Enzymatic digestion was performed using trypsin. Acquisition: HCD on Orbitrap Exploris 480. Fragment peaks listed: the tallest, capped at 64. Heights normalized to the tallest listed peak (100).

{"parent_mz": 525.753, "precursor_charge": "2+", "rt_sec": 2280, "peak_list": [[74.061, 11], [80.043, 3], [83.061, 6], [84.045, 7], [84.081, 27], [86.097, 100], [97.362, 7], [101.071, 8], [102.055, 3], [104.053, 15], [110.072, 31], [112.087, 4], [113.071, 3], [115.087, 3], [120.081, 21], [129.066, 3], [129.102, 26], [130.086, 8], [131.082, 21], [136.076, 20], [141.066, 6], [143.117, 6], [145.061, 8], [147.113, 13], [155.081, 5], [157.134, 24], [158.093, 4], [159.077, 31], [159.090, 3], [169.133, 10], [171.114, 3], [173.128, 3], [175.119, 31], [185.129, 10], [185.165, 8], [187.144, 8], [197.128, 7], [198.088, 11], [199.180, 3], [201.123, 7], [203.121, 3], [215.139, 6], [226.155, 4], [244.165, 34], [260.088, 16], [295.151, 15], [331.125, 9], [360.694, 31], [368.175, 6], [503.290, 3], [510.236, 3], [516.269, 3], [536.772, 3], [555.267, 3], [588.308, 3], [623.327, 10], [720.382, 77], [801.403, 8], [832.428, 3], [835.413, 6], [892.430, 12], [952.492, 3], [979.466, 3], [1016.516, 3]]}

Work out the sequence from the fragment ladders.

The precursor has m/z 525.753 and charge 2+, which gives a neutral mass of 1049.491 Da.

The y series is read from the C-terminus and starts from water plus a proton (19.018):
y1 175.119: +156.101 = R
y 623.327: +448.208 = an unassigned stretch
y 720.382: +97.055 = P
y 835.413: +115.031 = D
y 892.430: +57.017 = G
y 979.466: +87.036 = S
The gap from the last y ion to the whole peptide (MH+) is 71.03, which corresponds to A

b ions, from the N-terminus, starting at a proton (1.007):
b2 159.077: +158.070 = a gap that could be A + S, or G + T
b4 331.125: +172.048 = a gap that could be D + G

These singly charged ions give only part of the sequence: ASGDP[gap 448.208]R.

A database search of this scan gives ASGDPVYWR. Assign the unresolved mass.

448.208 Da is VYW, whose residues add up to 448.211.
Whole peptide: calculated 1049.493 Da, measured 1049.491.

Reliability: 0.99
Fragment annotation: 175.119 = y1, 623.327 = y4, 720.382 = y5, 360.694 = y5²⁺, 835.413 = y6, 892.430 = y7, 979.466 = y8, 159.077 = b2, 331.125 = b4, 158.093 = y1-NH3, 141.066 = b2-H2O, 198.088 = b3-H2O, 131.082 = a2, 260.088 = int. SGD, 112.087 = imm R-NH3, 136.076 = imm Y, 159.090 = imm W